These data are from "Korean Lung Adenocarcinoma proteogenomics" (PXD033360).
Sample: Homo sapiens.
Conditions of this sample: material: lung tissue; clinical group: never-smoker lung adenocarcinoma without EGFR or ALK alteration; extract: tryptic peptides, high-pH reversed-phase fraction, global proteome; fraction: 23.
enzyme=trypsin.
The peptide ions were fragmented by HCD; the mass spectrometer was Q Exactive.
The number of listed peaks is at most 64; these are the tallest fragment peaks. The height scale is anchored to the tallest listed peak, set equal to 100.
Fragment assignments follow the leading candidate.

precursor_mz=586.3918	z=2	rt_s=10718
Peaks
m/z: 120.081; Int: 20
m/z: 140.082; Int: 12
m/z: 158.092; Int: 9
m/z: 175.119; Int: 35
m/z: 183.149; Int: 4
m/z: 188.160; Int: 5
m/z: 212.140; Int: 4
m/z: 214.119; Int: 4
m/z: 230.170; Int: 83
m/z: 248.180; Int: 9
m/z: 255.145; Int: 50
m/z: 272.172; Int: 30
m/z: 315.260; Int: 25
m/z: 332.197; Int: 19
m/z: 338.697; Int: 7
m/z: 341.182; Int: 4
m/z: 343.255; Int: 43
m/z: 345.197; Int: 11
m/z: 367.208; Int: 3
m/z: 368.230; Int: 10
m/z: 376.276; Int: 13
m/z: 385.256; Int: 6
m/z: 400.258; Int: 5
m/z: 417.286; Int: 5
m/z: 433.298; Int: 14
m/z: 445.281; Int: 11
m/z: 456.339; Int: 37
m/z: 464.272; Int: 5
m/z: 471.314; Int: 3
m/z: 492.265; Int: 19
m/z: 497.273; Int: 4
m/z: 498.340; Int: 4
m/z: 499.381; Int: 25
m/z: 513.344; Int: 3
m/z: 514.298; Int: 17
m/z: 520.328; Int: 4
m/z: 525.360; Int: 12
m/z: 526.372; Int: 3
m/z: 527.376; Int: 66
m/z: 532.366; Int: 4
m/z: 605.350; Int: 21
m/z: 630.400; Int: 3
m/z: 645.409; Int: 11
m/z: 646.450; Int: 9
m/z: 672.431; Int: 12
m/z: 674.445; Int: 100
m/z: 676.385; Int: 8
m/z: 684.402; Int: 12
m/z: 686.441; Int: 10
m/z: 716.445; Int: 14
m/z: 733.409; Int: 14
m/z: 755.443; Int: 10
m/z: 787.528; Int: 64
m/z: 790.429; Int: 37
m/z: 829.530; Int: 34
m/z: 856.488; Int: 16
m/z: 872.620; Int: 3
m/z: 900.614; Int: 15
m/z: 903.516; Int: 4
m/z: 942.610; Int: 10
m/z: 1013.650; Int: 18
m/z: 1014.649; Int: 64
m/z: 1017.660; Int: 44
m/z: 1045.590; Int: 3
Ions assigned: y1 = 175.119, y2 = 272.172, y3 = 385.256, y4 = 498.340, y5 = 645.409, y6 = 716.445, y7 = 829.530, b1 = 343.255, b2 = 456.339, b3 = 527.376, b4 = 674.445, b5 = 787.528, b6 = 900.614, y1-NH3 = 158.092, y2-NH3 = 255.145, y3-NH3 = 368.230, a1 = 315.260, a3 = 499.381, a4 = 646.450, a6 = 872.620, internal LAF = 332.197, internal LAFL = 445.281, immonium F = 120.081, whole tag = 230.170
Call: [TMT6plex]-LLAFLLPR
Probability correct: 0.99
Error: -0.1 ppm
Bond coverage: 7 of 7
Species: Homo sapiens
Neutral mass: 1170.769 Da
Order not shown by the fragments: none